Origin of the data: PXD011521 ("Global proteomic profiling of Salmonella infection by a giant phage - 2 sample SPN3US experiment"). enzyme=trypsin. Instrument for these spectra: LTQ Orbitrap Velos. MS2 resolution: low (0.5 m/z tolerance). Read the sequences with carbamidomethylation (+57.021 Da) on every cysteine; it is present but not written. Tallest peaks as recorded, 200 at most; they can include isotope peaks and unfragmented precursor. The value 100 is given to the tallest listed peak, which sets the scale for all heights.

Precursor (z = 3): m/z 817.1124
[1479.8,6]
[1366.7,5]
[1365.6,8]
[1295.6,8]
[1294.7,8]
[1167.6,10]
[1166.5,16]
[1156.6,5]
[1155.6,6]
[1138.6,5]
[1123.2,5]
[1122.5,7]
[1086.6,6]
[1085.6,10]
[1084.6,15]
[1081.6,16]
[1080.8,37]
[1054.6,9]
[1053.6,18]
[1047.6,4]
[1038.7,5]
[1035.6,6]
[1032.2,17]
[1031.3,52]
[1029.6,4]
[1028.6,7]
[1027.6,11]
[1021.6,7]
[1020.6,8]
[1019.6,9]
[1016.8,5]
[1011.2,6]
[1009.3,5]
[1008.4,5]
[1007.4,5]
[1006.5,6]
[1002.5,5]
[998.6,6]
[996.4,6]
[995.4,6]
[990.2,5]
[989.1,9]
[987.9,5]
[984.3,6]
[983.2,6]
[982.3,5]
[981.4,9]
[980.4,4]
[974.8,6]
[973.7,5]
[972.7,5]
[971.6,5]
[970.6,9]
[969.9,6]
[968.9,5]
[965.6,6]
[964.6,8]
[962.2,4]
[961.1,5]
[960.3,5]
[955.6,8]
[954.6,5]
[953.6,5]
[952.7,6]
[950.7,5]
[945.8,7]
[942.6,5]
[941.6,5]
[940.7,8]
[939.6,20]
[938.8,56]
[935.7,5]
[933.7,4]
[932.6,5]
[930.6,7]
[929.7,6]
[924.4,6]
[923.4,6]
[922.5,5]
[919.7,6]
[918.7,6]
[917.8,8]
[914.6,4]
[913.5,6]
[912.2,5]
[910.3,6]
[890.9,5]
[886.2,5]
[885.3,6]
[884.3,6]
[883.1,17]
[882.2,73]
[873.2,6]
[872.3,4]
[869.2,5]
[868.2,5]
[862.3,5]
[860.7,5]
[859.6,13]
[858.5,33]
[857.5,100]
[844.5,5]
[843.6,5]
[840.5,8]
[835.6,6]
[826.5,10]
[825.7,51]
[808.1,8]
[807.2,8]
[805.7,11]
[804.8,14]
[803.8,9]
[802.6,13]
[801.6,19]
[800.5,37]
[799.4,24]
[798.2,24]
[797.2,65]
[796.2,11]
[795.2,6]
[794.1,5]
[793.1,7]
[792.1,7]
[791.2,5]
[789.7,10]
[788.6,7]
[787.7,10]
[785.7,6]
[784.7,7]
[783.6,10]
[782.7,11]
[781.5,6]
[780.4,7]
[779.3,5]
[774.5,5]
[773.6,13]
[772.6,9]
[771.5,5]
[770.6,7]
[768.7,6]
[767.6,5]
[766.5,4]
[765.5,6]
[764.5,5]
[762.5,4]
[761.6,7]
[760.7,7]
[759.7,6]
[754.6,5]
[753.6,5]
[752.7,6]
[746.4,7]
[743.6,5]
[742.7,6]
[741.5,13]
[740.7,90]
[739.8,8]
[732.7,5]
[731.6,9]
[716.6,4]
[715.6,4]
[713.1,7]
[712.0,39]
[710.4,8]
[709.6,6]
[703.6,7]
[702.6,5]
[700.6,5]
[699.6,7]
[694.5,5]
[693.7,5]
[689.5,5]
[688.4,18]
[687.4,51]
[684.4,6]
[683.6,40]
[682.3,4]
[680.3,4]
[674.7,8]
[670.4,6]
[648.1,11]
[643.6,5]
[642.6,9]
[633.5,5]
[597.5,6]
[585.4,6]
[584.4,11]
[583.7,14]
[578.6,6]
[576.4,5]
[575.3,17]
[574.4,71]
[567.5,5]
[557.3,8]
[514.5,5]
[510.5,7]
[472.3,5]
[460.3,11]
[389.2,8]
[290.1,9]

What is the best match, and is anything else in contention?
LPASVELDDLLQAGGIGLLNAVDR - 99%

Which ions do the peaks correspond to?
{"290.1": "y2", "389.2": "y3", "460.3": "y4", "574.4": "y5", "575.3": "y5 iso1", "642.6": "y13(2+)", "648.1": "b12(2+)", "683.6": "b13(2+)", "687.4": "y6", "688.4": "y6 iso1", "710.4": "b7", "712.0": "b14(2+)", "731.6": "b15-H2O(2+)", "740.7": "b15(2+)", "797.2": "b16(2+)", "800.5": "y7", "801.6": "y7 iso1", "825.7": "b17(2+)", "840.5": "y8-NH3", "857.5": "y8", "858.5": "y8 iso1", "882.2": "b18(2+)", "938.8": "b19(2+)", "970.6": "y9", "971.6": "y9 iso1", "1027.6": "y10", "1028.6": "y10 iso1", "1031.3": "b21(2+)", "1053.6": "b10", "1054.6": "b10 iso1", "1080.8": "b22(2+)", "1084.6": "y11", "1085.6": "y11 iso1", "1155.6": "y12", "1156.6": "y12 iso1", "1294.7": "b12", "1295.6": "b12 iso1", "1479.8": "b15"}

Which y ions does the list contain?
y2, y3, y4, y5, y6, y7, y8, y9, y10, y11, y12 and y13.

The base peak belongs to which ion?
m/z 857.5 is identified as y8, representing the last 8 residues (GLLNAVDR), charge 1+.

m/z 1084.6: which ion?
The identity of the m/z 1084.6 peak is y11: the last 11 residues (GGIGLLNAVDR), charge 1+.